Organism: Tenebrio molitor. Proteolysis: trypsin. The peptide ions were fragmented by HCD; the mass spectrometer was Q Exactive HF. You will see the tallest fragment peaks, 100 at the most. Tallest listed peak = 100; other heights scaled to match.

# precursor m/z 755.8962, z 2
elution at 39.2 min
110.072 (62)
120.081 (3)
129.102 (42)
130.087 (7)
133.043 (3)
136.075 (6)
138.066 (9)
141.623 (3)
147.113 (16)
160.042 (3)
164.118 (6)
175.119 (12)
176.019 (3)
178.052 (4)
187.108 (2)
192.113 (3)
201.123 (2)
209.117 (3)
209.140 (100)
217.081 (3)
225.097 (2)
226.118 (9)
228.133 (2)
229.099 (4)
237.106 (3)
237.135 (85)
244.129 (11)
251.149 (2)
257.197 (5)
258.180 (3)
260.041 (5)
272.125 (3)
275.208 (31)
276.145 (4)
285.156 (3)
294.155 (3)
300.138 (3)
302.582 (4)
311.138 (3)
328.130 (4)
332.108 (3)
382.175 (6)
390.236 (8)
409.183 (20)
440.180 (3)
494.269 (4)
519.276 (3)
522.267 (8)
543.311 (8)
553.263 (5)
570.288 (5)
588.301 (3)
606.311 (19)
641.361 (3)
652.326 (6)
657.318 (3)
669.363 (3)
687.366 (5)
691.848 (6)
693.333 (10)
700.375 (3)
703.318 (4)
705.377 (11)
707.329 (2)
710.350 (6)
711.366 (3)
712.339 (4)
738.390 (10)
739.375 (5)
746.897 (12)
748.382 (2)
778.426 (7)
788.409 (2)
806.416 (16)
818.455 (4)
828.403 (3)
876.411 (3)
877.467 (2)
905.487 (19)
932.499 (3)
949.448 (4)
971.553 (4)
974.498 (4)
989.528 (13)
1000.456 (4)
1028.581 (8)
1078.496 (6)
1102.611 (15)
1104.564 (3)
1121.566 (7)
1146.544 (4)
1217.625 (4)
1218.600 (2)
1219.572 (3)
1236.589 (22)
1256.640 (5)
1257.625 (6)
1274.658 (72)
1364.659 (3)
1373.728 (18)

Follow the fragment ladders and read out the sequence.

The precursor m/z of 755.8962 at charge 2+ translates to a neutral mass of 1509.778 Da.

From the C-terminus, the y series, with water plus one proton (19.018) as its origin:
y1 147.113: +128.095 = K
y2 275.208: +128.095 = K
y3 390.236: +115.028 = D
y4 519.276: +129.040 = E
y5 606.311: +87.035 = S
y6 705.377: +99.066 = V
y7 818.455: +113.078 = L/I
y8 932.499: +114.044 = N
y9 989.528: +57.029 = G
y10 1102.611: +113.083 = L/I
y11 1217.625: +115.014 = D
y12 1274.658: +57.033 = G
y13 1373.728: +99.070 = V
Subtract the last y ion from the whole peptide (MH+): 137.06 = H

b ions: N-terminus first, starting mass one proton (1.007):
b2 237.135: +236.128 = possibly H + V (order not shown)
b3 294.155: +57.020 = G
b4 409.183: +115.028 = D
b5 522.267: +113.084 = L/I
b7 693.333: +171.066 = possibly G + N (order not shown)
b8 806.416: +113.083 = L/I
b9 905.487: +99.071 = V
b11 1121.566: +216.079 = possibly D + T, or E + S (order not shown)
b12 1236.589: +115.023 = D
From the last b ion to the whole peptide (MH+, less water): 256.19 = perhaps K + K

The matching peptide is HVGDLGNIVSEDKK; 1509.779 Da is its calculated mass. The ladders do not distinguish L from I.

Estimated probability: 99%
Interpreted peaks: 110.072: imm(H), 129.102: y1-18, 130.087: y1-17, 147.113: y1, 187.108: internal VS, 209.140: a2, 217.081: internal SE, 228.133: internal NI, 237.135: b2, 244.129: internal DK, 257.197: y2-18, 258.180: y2-17, 272.125: internal VGD, 275.208: y2, 276.145: b3-18, 285.156: internal LGN, 294.155: b3, 332.108: internal SED, 390.236: y3, 409.183: b4, 494.269: a5, 519.276: y4, 522.267: b5, 588.301: y5-18, 606.311: y5, 687.366: y13^2, 693.333: b7, 705.377: y6, 746.897: parent-18^2, 788.409: b8-18, 806.416: b8, 818.455: y7, 905.487: b9, 932.499: y8, 974.498: b10-18, 989.528: y9, 1102.611: y10, 1121.566: b11, 1217.625: y11, 1219.572: b12-17, 1236.589: b12, 1256.640: y12-18, 1257.625: y12-17, 1274.658: y12, 1373.728: y13